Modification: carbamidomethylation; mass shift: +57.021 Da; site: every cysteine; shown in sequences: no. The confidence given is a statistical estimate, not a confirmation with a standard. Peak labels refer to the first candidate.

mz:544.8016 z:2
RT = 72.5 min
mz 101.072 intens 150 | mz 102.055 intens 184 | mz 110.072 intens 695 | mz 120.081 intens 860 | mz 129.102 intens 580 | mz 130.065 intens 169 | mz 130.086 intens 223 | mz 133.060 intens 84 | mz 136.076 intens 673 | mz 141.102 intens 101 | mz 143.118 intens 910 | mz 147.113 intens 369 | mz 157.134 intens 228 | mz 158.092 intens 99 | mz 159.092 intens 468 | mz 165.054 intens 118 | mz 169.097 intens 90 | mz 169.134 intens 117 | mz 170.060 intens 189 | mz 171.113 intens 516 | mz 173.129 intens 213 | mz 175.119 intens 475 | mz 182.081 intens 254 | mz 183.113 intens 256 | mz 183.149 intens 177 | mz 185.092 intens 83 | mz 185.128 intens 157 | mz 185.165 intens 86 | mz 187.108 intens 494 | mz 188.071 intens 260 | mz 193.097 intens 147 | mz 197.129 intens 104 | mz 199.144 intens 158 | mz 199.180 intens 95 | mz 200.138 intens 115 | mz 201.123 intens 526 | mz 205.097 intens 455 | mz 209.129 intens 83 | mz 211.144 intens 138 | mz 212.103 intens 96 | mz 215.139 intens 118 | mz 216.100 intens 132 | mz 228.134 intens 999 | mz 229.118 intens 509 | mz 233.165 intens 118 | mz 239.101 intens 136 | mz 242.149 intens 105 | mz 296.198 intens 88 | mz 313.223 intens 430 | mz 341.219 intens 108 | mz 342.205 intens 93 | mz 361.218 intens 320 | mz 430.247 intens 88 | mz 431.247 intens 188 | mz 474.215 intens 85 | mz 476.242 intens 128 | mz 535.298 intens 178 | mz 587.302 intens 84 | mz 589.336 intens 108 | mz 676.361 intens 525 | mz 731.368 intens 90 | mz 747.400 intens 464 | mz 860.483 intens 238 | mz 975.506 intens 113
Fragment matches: 158.092 y1-NH3 | 175.119 y1 | 201.123 a2 | 229.118 b2 | 342.205 b3 | 361.218 y3 | 476.242 y4 | 589.336 y5 | 676.361 y6 | 747.400 y7 | 860.483 y8 | 975.506 y9
Call: LDLASLDSVR
Posterior probability: 0.99
Could also be: none
Formula: C46H81N13O17
Theoretical neutral mass: 1087.5873 Da
Precursor error: +1.2 ppm
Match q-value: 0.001
Peptide ends: one end was not made by the enzyme
Residues the ladder does not order: S8-V9

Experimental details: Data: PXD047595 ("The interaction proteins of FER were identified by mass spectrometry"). This sample is of Arabidopsis thaliana origin. The sample: genotype: FER-GFP transgenic; treatment: FER-GFP pull-down. The protein sample was treated with trypsin for digestion. Recorded with HCD fragmentation (instrument: Q Exactive Plus).